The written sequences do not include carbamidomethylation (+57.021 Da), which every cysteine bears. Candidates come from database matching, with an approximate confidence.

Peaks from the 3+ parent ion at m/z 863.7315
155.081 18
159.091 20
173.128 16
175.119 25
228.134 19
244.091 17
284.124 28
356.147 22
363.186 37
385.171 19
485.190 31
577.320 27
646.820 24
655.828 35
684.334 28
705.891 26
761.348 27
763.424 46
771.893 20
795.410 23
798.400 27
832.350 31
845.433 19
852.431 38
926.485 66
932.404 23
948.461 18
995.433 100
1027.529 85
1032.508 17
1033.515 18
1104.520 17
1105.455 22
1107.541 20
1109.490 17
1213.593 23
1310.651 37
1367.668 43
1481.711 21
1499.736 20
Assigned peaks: 363.19 is y3 +SEK | 577.32 is y5 +TL | 763.42 is y7 +SV | 926.49 is y8 +Y | 1027.53 is y9 +T | 1213.59 is y11 +GE | 1310.65 is y12 +P | 655.83 is y12++ | 1367.67 is y13 +G | 684.33 is y13++ | 1481.71 is y14 +N | 832.35 is b7 | 646.82 is y12-H2O++ | 173.13 is a2 | 155.08 is internal-GP | 228.13 is internal-LN | 284.12 is internal-PGE | 356.15 is internal-PEE | 385.17 is internal-PGET | 485.19 is internal-PEEE
Likeliest peptide: ISM[Oxidation]PEEEYLNGPGETYSVTLSEK, 0.90
Elemental formula: C112H173N25O43S; Monoisotopic mass: 2588.1840 Da; Intensity explained: 56%; Precursor neutral mass: 2588.173 Da; Stretches of unproven order: I1-E7, Y8-L9, G13-E14, S17-V18, T19-L20, S21-K23

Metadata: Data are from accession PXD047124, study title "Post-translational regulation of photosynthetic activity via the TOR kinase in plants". Organism of origin: Nicotiana benthamiana. Sample conditions: material: leaf; treatment: biotin labelling; extract: streptavidin enrichment of biotinylated proteins. Digestion of the proteins employed trypsin. Setup: Q Exactive, HCD.